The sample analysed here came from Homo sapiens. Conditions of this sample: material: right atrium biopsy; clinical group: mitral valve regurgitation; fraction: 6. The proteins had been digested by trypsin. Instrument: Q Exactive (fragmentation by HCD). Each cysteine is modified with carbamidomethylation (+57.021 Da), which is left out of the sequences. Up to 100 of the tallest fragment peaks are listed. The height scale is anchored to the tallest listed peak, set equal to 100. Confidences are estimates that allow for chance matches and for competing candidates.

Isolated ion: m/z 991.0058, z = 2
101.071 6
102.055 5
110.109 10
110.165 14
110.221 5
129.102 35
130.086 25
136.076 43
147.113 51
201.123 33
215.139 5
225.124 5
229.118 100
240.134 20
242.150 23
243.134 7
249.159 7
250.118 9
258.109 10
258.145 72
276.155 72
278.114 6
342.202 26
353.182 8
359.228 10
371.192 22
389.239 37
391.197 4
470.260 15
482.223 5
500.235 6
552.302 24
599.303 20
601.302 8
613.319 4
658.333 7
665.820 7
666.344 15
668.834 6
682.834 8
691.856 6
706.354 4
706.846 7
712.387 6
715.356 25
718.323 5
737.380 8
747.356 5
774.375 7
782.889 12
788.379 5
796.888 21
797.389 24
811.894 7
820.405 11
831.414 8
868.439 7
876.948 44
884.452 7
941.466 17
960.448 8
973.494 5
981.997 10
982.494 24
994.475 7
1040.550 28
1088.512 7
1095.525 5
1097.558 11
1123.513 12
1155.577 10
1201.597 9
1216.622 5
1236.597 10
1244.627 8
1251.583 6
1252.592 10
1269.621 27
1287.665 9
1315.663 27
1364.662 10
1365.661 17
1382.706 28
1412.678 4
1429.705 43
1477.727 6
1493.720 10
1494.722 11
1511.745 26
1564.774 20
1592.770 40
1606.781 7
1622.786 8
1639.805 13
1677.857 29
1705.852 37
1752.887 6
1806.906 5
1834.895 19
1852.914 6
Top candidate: VELQELNDRFANYIEK (99%)
Precursor mass error: +0.9 ppm
Explained intensity: 82%
Protein's organism: Homo sapiens
Order taken from the database: V1-E2
Interpreted peaks: Imm-Q = 101.071 | Imm-E = 102.055 | y1-18 = 129.102 | y1-17 = 130.086 | Imm-Y = 136.076 | y1 = 147.113 | a2 = 201.123 | int(EL-28) = 215.139 | int(EL-18) = 225.124 | b2 = 229.118 | int(LQ) = 242.150 | int(EL) = 243.134 | int(NY-28) = 250.118 | int(QE) = 258.109 | y2-18 = 258.145 | y2 = 276.155 | int(NY) = 278.114 | b3 = 342.202 | int(ELQ-18) = 353.182 | int(ELQ) = 371.192 | y3 = 389.239 | int(NYI) = 391.197 | b4 = 470.260 | int(ELQE) = 500.235 | y4 = 552.302 | b5 = 599.303 | b11^2+ = 658.333 | y5 = 666.344 | y11^2+ = 691.856 | b12-18^2+ = 706.354 | b12-17^2+ = 706.846 | b6 = 712.387 | b12^2+ = 715.356 | y6 = 737.380 | b13-17^2+ = 788.379 | b13^2+ = 796.888 | b13^2+ isotope = 797.389 | y13-17^2+ = 811.894 | y13^2+ = 820.405 | y14-17^2+ = 868.439 | y14^2+ = 876.948 | y7 = 884.452 | prec-18^2+ = 981.997 | prec-17^2+ = 982.494 | y8 = 1040.550 | b9 = 1097.558 | y9 = 1155.577 | a10 = 1216.622 | b10 = 1244.627 | y10-17 = 1252.592 | y10 = 1269.621 | a11 = 1287.665 | b11 = 1315.663 | y11 = 1382.706 | b12-17 = 1412.678 | b12 = 1429.705 | y12-17 = 1494.722 | y12 = 1511.745 | a13 = 1564.774 | b13 = 1592.770 | y13-17 = 1622.786 | y13 = 1639.805 | a14 = 1677.857 | b14 = 1705.852 | y14 = 1752.887 | a15 = 1806.906 | b15 = 1834.895